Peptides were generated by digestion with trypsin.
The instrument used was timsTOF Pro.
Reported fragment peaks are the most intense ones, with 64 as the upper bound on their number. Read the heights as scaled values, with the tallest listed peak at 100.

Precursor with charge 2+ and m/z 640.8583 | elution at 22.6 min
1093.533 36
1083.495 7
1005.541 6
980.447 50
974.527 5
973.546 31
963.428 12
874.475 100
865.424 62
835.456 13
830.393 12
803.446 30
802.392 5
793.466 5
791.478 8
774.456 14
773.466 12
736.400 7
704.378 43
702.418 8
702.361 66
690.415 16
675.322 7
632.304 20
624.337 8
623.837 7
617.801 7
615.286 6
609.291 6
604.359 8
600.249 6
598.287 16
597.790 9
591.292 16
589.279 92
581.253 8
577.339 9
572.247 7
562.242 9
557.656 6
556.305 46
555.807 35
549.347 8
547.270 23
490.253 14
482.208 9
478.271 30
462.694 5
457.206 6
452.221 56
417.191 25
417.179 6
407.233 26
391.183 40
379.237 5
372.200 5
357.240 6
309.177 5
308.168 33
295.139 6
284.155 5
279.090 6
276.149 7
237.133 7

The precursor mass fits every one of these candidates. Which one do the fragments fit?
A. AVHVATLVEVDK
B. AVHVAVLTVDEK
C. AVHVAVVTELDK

Answer: B, AVHVAVLTVDEK.

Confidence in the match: confident, 99%
Fragment ions: 276.149 y2, 391.183 y3, 490.253 y4, 591.292 y5, 704.378 y6, 803.446 y7, 874.475 y8, 973.546 y9, 555.807 y10++, 308.168 b3, 407.233 b4, 478.271 b5, 577.339 b6, 690.415 b7, 791.478 b8, 773.466 b8-H2O, 549.347 a6, 556.305 y10++ 13C
Further peaks fit a co-eluting peptide: STLDYLHYNR [z=2] - 417.191 b4, 452.221 y3, 589.279 y4, 702.361 y5, 830.393 b7, 865.424 y6, 980.447 y7, 1093.533 y8